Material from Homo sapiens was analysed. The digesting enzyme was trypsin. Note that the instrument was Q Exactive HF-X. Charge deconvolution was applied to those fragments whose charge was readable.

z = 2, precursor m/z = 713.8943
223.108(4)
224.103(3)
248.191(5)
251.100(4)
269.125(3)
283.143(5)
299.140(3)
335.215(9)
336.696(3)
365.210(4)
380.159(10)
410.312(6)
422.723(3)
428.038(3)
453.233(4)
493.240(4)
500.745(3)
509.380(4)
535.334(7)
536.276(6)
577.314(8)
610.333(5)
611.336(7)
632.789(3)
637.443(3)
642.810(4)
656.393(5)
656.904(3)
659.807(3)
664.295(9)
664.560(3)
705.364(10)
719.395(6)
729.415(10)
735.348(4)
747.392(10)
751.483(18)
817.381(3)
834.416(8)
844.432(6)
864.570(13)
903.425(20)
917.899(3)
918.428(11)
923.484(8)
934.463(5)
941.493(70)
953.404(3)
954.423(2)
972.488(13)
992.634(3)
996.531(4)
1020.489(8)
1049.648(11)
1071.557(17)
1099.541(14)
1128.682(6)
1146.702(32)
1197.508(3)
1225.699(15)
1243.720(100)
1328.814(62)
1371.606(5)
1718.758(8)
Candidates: {"IS(+79.97)PGQINQVR(+6.02)PK(+4.03)": "confident"}
Backbone bonds with an ion: 9 of 11; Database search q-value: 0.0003; Protein match: Protein Mdm4 (MDM4, O15151); Position in protein: 19-30; Organism: Homo sapiens; Order not shown by the fragments: I1-S2, P11-K12
Peaks accounted for:
- 248.191: y2
- 410.312: y3
- 509.380: y4
- 637.443: y5
- 751.483: y6
- 864.570: y7
- 992.634: y8
- 1049.648: y9
- 1146.702: y10